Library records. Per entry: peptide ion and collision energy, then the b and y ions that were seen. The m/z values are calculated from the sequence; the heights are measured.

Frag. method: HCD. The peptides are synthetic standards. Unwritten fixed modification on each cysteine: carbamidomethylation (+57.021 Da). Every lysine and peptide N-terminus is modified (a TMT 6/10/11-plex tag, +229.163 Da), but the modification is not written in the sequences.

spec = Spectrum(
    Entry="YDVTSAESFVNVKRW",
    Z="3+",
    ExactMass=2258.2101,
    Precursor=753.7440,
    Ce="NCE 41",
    ions=[
    (508.2605, 100, "b2"),
    (607.3289, 30, "b3"),
    (393.2336, 28, "b1"),
    (708.3766, 18, "b4"),
    (795.4086, 17, "b5"),
    (866.4457, 16, "b6"),
    (205.0972, 14, "y1"),
    (995.4883, 11, "b7"),
    (1082.5204, 11, "b8"),
    (632.8718, 10, "y8^2"),
    (361.1983, 8, "y2"),
    (931.5675, 7, "y5"),
    (826.9515, 5, "y12^2"),
    (1264.7363, 5, "y8"),
    (718.4562, 4, "y3"),
    (776.4277, 4, "y11^2"),
    (1030.6359, 4, "y6"),
    (817.5246, 3, "y4"),
    (876.4857, 3, "y13^2")
]
)

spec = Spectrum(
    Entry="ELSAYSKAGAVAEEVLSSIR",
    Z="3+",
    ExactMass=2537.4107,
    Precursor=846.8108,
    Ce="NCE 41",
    ions=[
    (359.2128, 100, "b1"),
    (175.1190, 70, "y1"),
    (718.9111, 60, "b10^2"),
    (559.3289, 49, "b3"),
    (630.3660, 44, "b4"),
    (933.0065, 42, "b14^2"),
    (472.2969, 35, "b2"),
    (868.4852, 35, "b13^2"),
    (768.4453, 30, "b11^2"),
    (674.4196, 29, "y6"),
    (683.3926, 29, "b9^2"),
    (803.9639, 28, "b12^2"),
    (793.4293, 27, "b5"),
    (1003.5419, 26, "y9"),
    (619.3633, 25, "b7^2"),
    (803.4622, 21, "y7"),
    (1301.7059, 21, "y13"),
    (1230.6688, 17, "y12"),
    (654.8818, 16, "b8^2"),
    (932.5048, 15, "y8"),
    (375.2350, 13, "y3"),
    (462.2671, 13, "y4"),
    (1102.6102, 13, "y10"),
    (1173.6473, 13, "y11"),
    (982.5406, 12, "b15^2"),
    (575.3511, 11, "y5"),
    (880.4614, 9, "b6"),
    (288.2030, 8, "y2"),
    (873.5016, 8, "y15^2"),
    (1090.6099, 8, "y19^2"),
    (955.0333, 7, "y16^2"),
    (990.5518, 7, "y17^2"),
    (1034.0679, 7, "y18^2"),
    (1082.5988, 5, "b17^2")
]
)

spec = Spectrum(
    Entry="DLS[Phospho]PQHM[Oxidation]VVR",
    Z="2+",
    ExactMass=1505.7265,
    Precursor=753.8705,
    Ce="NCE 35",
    ions=[
    (345.1971, 100, "b1"),
    (175.1190, 59, "y1"),
    (882.4614, 39, "y7"),
    (458.2812, 33, "b2"),
    (373.2558, 13, "y3"),
    (494.2285, 11, "b6^2"),
    (274.1874, 10, "y2"),
    (567.7463, 7, "b7^2"),
    (850.3909, 7, "b5"),
    (520.2912, 6, "y4"),
    (657.3501, 6, "y5"),
    (625.2796, 3, "b3"),
    (785.4087, 3, "y6"),
    (987.4498, 3, "b6")
]
)

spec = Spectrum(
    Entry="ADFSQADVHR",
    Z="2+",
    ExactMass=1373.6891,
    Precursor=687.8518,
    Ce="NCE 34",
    ions=[
    (411.2463, 100, "y3"),
    (964.4573, 90, "b7"),
    (175.1190, 64, "y1"),
    (416.2343, 51, "b2"),
    (959.4694, 32, "y8"),
    (1063.5258, 22, "b8"),
    (1200.5847, 16, "b9"),
    (301.2073, 13, "b1"),
    (1074.4963, 12, "y9"),
    (312.1779, 11, "y2"),
    (563.3027, 10, "b3"),
    (812.4009, 9, "y7"),
    (600.7960, 8, "b9^2"),
    (778.3933, 8, "b5"),
    (650.3347, 7, "b4"),
    (849.4304, 7, "b6"),
    (597.3104, 5, "y5"),
    (526.2732, 4, "y4"),
    (725.3689, 4, "y6")
]
)

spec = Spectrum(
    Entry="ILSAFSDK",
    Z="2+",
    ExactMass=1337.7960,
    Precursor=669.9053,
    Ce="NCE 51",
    ions=[
    (343.2543, 100, "b1"),
    (376.2757, 54, "y1"),
    (456.3383, 43, "b2"),
    (543.3704, 42, "b3"),
    (614.4075, 12, "b4"),
    (578.3347, 10, "y3"),
    (491.3027, 8, "y2"),
    (725.4031, 3, "y4"),
    (796.4402, 2, "y5"),
    (883.4723, 2, "y6"),
    (761.4759, 1, "b5")
]
)

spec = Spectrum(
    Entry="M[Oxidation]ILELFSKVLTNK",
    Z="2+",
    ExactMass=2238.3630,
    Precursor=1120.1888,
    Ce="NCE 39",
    ions=[
    (376.2757, 100, "y1"),
    (591.3663, 60, "y3"),
    (704.4504, 57, "y4"),
    (490.3187, 46, "y2"),
    (377.2056, 35, "b1"),
    (803.5188, 33, "y5"),
    (1247.8087, 25, "y7"),
    (754.4843, 24, "y9^2"),
    (732.4163, 23, "b4"),
    (875.5331, 16, "b11^2"),
    (932.0896, 16, "y12^2"),
    (845.5004, 15, "b5"),
    (1160.7767, 14, "y6"),
    (580.8920, 11, "y6^2"),
    (624.4080, 11, "y7^2"),
    (697.9422, 11, "y8^2"),
    (1507.9612, 10, "y9"),
    (603.3737, 9, "b3"),
    (1637.0038, 8, "y10"),
    (992.5688, 7, "b6"),
    (768.4672, 6, "b9^2"),
    (825.0092, 5, "b10^2")
]
)

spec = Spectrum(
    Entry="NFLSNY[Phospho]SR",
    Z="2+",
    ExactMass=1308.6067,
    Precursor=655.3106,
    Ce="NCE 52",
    ions=[
    (344.2131, 100, "b1"),
    (175.1190, 60, "y1"),
    (491.2816, 57, "b2"),
    (604.3656, 18, "b3"),
    (262.1510, 14, "y2"),
    (691.3976, 8, "b4"),
    (706.2556, 6, "y5"),
    (505.1806, 4, "y3"),
    (805.4406, 4, "b5"),
    (619.2236, 3, "y4"),
    (410.1735, 1, "y6^2"),
    (819.3397, 1, "y6")
]
)

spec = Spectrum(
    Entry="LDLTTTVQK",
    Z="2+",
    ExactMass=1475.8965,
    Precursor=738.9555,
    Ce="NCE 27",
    ions=[
    (458.2812, 100, "b2"),
    (1019.6298, 65, "y7"),
    (376.2757, 53, "y1"),
    (1134.6567, 46, "y8"),
    (504.3343, 44, "y2"),
    (343.2543, 40, "b1"),
    (571.3653, 37, "b3"),
    (906.5458, 37, "y6"),
    (704.4504, 27, "y4"),
    (805.4981, 27, "y5"),
    (603.4027, 25, "y3"),
    (672.4130, 24, "b4"),
    (874.5083, 23, "b6"),
    (773.4606, 20, "b5"),
    (973.5767, 19, "b7"),
    (1101.6353, 16, "b8")
]
)